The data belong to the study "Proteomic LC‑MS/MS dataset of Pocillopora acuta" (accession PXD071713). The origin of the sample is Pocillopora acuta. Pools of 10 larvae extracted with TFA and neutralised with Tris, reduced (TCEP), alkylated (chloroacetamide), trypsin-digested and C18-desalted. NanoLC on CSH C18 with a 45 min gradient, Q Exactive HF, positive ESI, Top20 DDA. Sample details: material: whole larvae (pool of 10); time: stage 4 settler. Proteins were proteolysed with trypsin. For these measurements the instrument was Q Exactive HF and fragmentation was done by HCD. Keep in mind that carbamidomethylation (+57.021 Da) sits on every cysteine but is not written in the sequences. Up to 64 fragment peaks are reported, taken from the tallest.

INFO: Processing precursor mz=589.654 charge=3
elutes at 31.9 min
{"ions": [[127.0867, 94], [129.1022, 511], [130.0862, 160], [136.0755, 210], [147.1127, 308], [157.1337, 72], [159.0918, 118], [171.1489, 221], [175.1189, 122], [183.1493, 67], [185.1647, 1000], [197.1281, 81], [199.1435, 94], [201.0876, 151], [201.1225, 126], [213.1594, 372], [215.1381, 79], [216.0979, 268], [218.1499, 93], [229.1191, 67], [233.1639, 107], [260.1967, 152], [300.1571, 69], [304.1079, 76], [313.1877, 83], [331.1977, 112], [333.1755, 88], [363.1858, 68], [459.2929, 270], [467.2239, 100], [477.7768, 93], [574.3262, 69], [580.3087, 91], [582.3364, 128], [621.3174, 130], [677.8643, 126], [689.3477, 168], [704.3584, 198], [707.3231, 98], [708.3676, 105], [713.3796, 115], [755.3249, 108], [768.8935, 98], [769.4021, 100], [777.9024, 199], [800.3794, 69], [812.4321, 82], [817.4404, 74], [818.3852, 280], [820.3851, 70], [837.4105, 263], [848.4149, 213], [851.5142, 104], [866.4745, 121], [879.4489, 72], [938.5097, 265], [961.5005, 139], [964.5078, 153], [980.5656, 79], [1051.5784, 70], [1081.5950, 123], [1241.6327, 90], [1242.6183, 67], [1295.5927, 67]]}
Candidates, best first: {"LVEALCTEHNINLLK": "confident"}
Elemental formula: C77H131N21O24S | Bonds covered: 8 of 14 | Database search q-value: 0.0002
Peak annotations: 129.1022 is y_1-H2O; 130.0862 is y_1-NH3; 147.1127 is y_1; 185.1647 is a_2; 213.1594 is b_2; 260.1967 is y_2; 300.1571 is internal VEA; 621.3174 is y_10++; 677.8643 is y_11++; 713.3796 is y_12++; 768.8935 is y_13-H2O++; 769.4021 is y_13-H2O++ isotope; 777.9024 is y_13++; 851.5142 is y_7; 1081.5950 is y_9; 1241.6327 is y_10